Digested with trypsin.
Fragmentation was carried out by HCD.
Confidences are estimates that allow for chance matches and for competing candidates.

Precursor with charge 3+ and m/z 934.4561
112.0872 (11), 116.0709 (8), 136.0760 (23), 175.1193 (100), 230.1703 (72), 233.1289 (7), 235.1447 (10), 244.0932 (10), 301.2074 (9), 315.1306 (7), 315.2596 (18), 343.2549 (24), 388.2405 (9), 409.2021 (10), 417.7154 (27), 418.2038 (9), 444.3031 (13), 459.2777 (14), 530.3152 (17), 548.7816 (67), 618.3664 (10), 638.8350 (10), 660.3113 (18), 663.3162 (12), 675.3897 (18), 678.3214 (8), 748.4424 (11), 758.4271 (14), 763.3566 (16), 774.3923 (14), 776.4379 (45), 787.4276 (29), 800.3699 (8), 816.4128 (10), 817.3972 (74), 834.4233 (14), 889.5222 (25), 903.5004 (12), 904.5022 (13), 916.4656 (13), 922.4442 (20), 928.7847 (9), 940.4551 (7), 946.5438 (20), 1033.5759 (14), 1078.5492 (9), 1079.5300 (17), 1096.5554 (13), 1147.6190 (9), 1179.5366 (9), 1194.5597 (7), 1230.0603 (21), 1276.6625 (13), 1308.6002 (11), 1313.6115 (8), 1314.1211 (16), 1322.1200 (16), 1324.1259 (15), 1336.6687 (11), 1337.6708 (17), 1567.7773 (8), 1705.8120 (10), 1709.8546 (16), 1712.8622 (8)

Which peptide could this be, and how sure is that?
(tmt)-LTSSGTLGSNEAENDYVPYRQDR - 0.99

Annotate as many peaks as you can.
175.1193 → y1
817.3972 → y6-NH3
230.1703 → cleaved tag
548.7816 → y8++
776.4379 → b6
417.7154 → y6++
889.5222 → b7
343.2549 → b1
136.0760 → Y immonium
1230.0603 → y22++
946.5438 → b8
660.3113 → internal PYRQD
315.2596 → a1
675.3897 → b5
1079.5300 → y8-NH3
763.3566 → y12++
1314.1211 → b22++
758.4271 → b6-H2O
1033.5759 → b9
834.4233 → y6
916.4656 → y7-NH3
444.3031 → b2
1276.6625 → b11
1096.5554 → y8
663.3162 → y10++
748.4424 → a6
112.0872 → R-NH3 immonium
1308.6002 → y10-NH3
409.2021 → y6-NH3++
1705.8120 → b15
244.0932 → internal NE
816.4128 → y6-H2O
618.3664 → b4
418.2038 → y3
1147.6190 → b10
1179.5366 → y21++
928.7847 → precursor-NH3+++
1078.5492 → y8-H2O
315.1306 → internal NEA
1194.5597 → y9-NH3

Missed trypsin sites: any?
The enzyme failed to cut after R20, giving a count of 1.

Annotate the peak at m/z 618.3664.
Peak m/z 618.3664 -> b4: the first 4 residues (LTSS), charge 1+.

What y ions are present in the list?
y1, y3, y6, y8, y10, y12, y21 and y22.